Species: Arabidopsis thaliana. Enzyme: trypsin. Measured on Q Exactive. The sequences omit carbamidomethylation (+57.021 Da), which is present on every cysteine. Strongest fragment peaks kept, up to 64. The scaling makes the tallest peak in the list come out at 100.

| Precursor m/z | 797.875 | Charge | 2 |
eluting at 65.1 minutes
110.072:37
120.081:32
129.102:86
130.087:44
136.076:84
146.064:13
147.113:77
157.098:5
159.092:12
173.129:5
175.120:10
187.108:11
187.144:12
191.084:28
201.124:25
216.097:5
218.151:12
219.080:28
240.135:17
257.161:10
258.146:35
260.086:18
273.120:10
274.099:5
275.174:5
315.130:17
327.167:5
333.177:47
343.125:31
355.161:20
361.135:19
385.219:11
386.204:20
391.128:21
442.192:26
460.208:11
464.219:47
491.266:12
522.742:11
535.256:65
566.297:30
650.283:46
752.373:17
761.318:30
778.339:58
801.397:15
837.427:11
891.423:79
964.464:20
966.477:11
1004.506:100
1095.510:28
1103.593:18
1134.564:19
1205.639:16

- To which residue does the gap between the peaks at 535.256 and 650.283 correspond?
  Between the peaks lies a gap of 115.027, matching aspartate (D), for which the residue mass is 115.027.

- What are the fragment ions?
  y1 = 147.113 | y3 = 333.177 | y4 = 464.219 | y5 = 535.256 | y6 = 650.283 | y7 = 778.339 | y8 = 891.423 | y9 = 1004.506 | b2 = 219.080 | b4 = 391.128 | y1-H2O = 129.102 | y1-NH3 = 130.087 | y2-H2O = 258.146 | y7-NH3 = 761.318 | a2 = 191.084 | int. TV-CO = 173.129 | int. TV = 201.124 | int. SGD = 260.086 | int. QDA = 315.130 | int. SGDT = 361.135

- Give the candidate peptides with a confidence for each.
  MSGDTVLIQDAMGEK
Conf.: 0.99

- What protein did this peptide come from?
  ABC transporter B family member 4 (ABCB4, O80725), residues 167 to 181; number of other genes with the same peptide: 10.

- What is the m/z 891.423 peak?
  m/z 891.423 is y8: the last 8 residues (IQDAMGEK), charge 1+.